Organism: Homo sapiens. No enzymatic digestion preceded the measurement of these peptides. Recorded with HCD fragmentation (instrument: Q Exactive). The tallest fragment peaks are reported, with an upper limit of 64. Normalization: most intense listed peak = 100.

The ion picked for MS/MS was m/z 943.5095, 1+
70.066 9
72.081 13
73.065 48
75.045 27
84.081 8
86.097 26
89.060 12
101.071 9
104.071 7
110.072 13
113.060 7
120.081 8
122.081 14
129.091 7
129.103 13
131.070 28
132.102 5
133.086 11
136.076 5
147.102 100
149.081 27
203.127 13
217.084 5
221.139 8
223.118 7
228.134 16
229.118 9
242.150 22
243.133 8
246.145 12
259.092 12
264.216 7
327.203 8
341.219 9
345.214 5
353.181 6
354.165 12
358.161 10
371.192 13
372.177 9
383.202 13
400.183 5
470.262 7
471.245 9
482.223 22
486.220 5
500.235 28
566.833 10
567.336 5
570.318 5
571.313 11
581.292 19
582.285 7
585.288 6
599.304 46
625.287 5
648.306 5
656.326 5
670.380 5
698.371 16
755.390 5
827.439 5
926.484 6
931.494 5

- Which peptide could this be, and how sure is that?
  EELQVVQV - 0.99

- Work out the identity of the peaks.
  246.145: y2
345.214: y3
259.092: b2
372.177: b3
500.235: b4
599.304: b5
698.371: b6
228.134: y2-18
327.203: y3-18
482.223: b4-18
581.292: b5-18
571.313: a5
670.380: a6
926.484: precursor-17
341.219: int. LQV
353.181: int. ELQ-18
371.192: int. ELQ
470.262: int. ELQV
72.081: imm V
86.097: imm L/I
101.071: imm Q

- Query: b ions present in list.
  b2, b3, b4, b5 and b6.

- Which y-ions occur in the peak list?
  y2 and y3.

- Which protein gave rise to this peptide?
  Protein timeless homolog (TIMELESS, Q9UNS1), residues 677 to 684.

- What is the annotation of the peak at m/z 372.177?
  The m/z 372.177 peak is b3, meaning the first 3 residues (EEL), charge 1+.